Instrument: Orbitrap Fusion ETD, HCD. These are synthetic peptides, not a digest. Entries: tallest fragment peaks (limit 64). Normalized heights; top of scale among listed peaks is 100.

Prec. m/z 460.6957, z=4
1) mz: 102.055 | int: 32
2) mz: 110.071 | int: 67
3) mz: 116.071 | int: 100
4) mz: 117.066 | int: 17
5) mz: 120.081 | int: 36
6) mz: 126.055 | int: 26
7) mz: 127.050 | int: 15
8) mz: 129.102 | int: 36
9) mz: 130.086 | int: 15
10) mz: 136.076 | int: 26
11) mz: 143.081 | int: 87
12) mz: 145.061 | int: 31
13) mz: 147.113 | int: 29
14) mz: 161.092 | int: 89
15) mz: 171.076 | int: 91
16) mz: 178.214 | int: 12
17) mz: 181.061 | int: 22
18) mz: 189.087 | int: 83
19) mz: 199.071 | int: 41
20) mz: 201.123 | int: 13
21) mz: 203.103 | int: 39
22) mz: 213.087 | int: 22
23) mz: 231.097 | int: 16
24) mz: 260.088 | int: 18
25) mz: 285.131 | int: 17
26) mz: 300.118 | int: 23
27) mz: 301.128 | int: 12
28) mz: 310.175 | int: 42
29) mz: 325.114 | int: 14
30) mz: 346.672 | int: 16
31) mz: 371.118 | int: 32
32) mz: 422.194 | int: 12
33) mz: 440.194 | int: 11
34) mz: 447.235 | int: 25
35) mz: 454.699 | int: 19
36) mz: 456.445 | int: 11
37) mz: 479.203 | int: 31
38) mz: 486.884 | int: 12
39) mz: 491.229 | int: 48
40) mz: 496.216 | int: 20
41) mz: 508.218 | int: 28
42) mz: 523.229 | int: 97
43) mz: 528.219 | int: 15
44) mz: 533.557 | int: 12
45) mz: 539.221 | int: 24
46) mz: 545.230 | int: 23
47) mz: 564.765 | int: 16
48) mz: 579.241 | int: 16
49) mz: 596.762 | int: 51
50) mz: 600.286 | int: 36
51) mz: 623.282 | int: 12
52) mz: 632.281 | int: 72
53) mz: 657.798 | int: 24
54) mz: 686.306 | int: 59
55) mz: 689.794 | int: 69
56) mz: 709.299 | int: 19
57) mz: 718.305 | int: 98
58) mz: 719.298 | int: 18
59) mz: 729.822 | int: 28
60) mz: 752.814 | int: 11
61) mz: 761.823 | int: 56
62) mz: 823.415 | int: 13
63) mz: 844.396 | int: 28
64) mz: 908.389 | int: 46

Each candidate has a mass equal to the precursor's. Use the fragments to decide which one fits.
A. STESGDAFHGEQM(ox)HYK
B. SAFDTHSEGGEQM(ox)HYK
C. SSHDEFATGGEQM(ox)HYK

Candidate A. The matched b and y ions number 14 for A, 6 for B and 5 for C.

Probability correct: 0.99
Peak labels: 102.055 = imm E | 110.071 = imm H | 117.066 = internal-SG-CO | 120.081 = imm F | 127.050 = internal-SG-H2O | 129.102 = y1-H2O | 130.086 = y1-NH3 | 136.076 = imm Y | 145.061 = internal-SG | 147.113 = y1 | 161.092 = a2 | 171.076 = b2-H2O | 189.087 = b2 | 203.103 = internal-TE-CO | 213.087 = internal-TE-H2O | 231.097 = internal-TE | 260.088 = internal-SGD | 285.131 = internal-FH | 300.118 = b3-H2O | 301.128 = internal-HY | 310.175 = y2 | 447.235 = y3 | 454.699 = y7++ | 479.203 = y12+++ | 491.229 = y8-CH4SO++ | 508.218 = y13+++ | 523.229 = y8++ | 564.765 = y9-CH4SO++ | 596.762 = y9++ | 600.286 = y10-CH4SO++ | 623.282 = y10-H2O++ | 632.281 = y10++ | 657.798 = y11-CH4SO++ | 686.306 = y12-CH4SO++ | 689.794 = y11++ | 709.299 = y12-H2O++ | 718.305 = y12++ | 729.822 = y13-CH4SO++ | 752.814 = y13-H2O++ | 761.823 = y13++ | 844.396 = y7-CH4SO | 908.389 = y7